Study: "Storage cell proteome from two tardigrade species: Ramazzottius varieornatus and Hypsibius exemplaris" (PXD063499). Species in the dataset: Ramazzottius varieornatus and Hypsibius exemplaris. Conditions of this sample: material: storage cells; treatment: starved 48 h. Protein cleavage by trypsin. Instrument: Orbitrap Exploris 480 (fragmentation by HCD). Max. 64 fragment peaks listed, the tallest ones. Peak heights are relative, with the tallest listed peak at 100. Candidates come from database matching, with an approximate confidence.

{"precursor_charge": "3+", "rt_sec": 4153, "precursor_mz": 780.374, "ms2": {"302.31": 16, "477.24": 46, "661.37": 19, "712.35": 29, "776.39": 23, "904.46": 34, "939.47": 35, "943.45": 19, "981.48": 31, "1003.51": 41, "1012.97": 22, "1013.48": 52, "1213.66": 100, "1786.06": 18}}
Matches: {"VSQM(ox)SNYYHPLVQDAIGSASR": "90%"}
Chemical formula: C100H155N29O34S; Monoisotopic mass: 2338.1012 Da; Intensity explained: 77%; Cleavages seen: 8 of 20; Organism: Ramazzottius varieornatus; Measured neutral mass: 2338.100 Da; Order not shown by the fragments: V1-Q3, S5-H9, P10-L11, A15-I16, G17-R21
Ions assigned: 477.24 y5, 661.37 y7, 776.39 y8, 904.46 y9, 1003.51 y10, 1213.66 y12, 939.47 y17^2, 1012.97 y18^2, 1013.48 y18^2+i